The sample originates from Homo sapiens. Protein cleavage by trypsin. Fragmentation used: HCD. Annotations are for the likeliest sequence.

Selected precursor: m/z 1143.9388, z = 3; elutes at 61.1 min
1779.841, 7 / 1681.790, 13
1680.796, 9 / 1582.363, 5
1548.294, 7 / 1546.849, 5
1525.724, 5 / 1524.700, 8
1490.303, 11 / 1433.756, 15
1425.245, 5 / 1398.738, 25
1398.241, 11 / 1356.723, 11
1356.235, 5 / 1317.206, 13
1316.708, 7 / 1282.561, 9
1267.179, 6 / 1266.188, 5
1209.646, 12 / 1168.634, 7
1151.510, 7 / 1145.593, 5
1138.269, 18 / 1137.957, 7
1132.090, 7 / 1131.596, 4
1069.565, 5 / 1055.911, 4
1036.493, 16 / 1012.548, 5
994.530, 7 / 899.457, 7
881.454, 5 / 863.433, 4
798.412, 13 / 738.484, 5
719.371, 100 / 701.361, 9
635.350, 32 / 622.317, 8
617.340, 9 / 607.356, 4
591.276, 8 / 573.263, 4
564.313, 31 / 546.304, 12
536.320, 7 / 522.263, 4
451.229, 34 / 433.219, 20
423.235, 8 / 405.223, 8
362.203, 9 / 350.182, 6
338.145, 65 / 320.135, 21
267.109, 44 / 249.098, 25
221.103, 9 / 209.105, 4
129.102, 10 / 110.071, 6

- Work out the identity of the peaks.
  110.071  Imm-H
129.102  y1-H2O
209.105  internal HA
249.098  b2-H2O
267.109  b2
320.135  b3-H2O
338.145  b3
362.203  y3
423.235  a4
433.219  b4-H2O
451.229  b4
536.320  a5
546.304  b5-H2O
564.313  b5
573.263  internal PPYSQ
607.356  a6
617.340  b6-H2O
622.317  y5
635.350  b6
701.361  y6-H2O
719.371  y6
798.412  b7
881.454  b8-H2O
899.457  b8
994.530  b9-H2O
1012.548  b9
1036.493  y9
1069.565  b10
1131.596  y20^2
1132.090  y20^2 isotope
1138.269  p-NH3^3
1151.510  y10
1168.634  b11
1209.646  y22^2
1266.188  y23^2
1282.561  y11
1316.708  y24^2
1317.206  y24^2 isotope
1356.235  b25^2
1398.241  y25^2
1398.738  y25^2 isotope
1425.245  y26-NH3^2
1433.756  y26^2
1490.303  y27^2
1524.700  y13
1546.849  y28^2
1582.363  y29^2
1680.796  y15
1681.790  y15 isotope
1779.841  y16

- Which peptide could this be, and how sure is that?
  EHALLAYTLGVKQLIVGVNKMDSTEPPYSQK [99%]